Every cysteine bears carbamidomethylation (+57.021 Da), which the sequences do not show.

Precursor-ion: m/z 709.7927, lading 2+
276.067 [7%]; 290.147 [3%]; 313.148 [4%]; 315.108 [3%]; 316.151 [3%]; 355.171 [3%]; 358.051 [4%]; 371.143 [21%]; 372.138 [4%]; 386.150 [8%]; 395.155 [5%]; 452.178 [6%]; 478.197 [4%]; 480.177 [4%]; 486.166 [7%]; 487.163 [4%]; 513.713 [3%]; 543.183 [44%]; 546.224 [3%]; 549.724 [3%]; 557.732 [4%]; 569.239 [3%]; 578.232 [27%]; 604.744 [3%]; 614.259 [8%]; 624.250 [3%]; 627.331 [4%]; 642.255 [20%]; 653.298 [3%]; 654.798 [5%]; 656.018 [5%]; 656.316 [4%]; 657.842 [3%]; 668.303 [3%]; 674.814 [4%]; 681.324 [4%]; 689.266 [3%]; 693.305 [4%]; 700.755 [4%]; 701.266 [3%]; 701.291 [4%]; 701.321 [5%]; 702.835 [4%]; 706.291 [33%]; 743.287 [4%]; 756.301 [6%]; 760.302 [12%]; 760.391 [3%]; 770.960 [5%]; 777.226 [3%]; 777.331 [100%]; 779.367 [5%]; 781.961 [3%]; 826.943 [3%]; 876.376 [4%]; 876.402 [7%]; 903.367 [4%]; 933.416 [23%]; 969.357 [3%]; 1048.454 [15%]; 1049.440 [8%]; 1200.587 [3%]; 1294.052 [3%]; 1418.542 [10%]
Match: [Gln->pyro-Glu]-QVCDGVAQCQDR, almost certain
Modified residues: cyclisation to pyroglutamate on the N-terminus
Elemental formula: C54H87N19O22S2
Calculated mass: 1417.5714 Da
Error: -0.4 ppm
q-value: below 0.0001
Measured neutral mass: 1417.571 Da
Labelled peaks: int. CD (276.067) | y2 (290.147) | b3 (371.143) | b4 (486.166) | b5 (543.183) | y4 (578.232) | y10++ (604.744) | a6 (614.259) | b6-H2O (624.250) | b6 (642.255) | y5-NH3 (689.266) | precursor-NH3++ (701.291) | y5 (706.291) | y6-NH3 (760.302) | y6 (777.331) | y7 (876.402) | y8 (933.416) | y9 (1048.454)

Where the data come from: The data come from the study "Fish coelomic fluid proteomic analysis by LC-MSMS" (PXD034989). Protease for the digest: trypsin. Instrument: timsTOF Pro.